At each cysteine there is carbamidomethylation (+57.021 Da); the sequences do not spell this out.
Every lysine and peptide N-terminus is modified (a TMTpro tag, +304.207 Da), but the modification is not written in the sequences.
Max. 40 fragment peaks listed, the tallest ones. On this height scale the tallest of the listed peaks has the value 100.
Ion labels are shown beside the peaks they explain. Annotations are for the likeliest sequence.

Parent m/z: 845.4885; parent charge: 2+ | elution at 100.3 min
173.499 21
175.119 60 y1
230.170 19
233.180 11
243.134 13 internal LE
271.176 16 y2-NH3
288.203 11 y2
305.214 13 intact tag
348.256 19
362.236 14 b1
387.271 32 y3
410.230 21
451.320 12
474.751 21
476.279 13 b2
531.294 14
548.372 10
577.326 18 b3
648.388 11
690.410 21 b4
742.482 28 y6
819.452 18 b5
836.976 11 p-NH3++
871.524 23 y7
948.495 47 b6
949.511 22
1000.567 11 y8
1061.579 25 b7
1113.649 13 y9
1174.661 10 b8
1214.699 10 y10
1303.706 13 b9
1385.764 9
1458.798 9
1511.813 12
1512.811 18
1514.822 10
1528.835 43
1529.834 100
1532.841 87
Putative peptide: GNTLEEILEVLR (99%)
PTMs: only the fixed ones; Calculated monoisotopic mass: 1688.9633 Da; Precursor error: -0.5 ppm; Intensity explained: 47%; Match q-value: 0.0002; Source protein: Serine protease inhibitor A3M (Serpina3m, Q63556)

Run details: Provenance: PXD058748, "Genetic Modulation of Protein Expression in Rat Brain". The biological source of the sample is Rattus norvegicus. Conditions of this sample: material: whole brain. Cleaved with trypsin. MS2 spectra: HCD, acquired on Orbitrap Fusion.